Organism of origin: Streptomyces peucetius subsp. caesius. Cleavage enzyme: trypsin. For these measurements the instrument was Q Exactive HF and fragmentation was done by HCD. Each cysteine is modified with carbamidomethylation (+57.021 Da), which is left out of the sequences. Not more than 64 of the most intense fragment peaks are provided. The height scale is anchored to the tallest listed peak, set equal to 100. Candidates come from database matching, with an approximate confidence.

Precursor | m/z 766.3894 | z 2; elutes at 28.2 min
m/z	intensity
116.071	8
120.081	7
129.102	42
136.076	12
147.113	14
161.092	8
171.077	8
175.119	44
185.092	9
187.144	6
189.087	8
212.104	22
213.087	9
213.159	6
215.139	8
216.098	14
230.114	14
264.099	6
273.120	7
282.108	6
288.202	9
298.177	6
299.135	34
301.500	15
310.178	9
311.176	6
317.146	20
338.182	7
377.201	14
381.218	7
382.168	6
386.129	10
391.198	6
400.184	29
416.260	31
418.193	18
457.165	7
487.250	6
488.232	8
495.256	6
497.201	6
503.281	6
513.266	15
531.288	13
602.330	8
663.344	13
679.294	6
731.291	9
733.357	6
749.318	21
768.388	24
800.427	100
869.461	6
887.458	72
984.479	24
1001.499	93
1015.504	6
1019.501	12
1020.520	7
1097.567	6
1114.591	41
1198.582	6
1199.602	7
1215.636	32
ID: TSQTLNSPTADQIR
Confidence in the match: very high, 99%
Could also be: n/a
Modified residues: none
Elemental formula: C62H106N20O25
Precursor error: +0.3 ppm
Intensity explained: 64%
Backbone bonds with an ion: 10 of 13
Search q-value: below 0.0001
Source protein: Adenosine deaminase (add, A0ABY6IAL5)
Neutral mass: 1530.764 Da
Peak annotations: a2 161.092, b2-H2O 171.077, y1 175.119, internal SP 185.092, internal TL-CO 187.144, b2 189.087, internal QT-H2O 212.104, internal TL 215.139, internal SQ 216.098, internal QT 230.114, y2 288.202, b3-H2O 299.135, b3 317.146, b4-H2O 400.184, y3 416.260, b4 418.193, b5-H2O 513.266, y4 531.288, y5 602.330, y12-H2O++ 663.344, y7 800.427, y8 887.458, b10 1001.499, y10-NH3 1097.567, y10 1114.591, y11 1215.636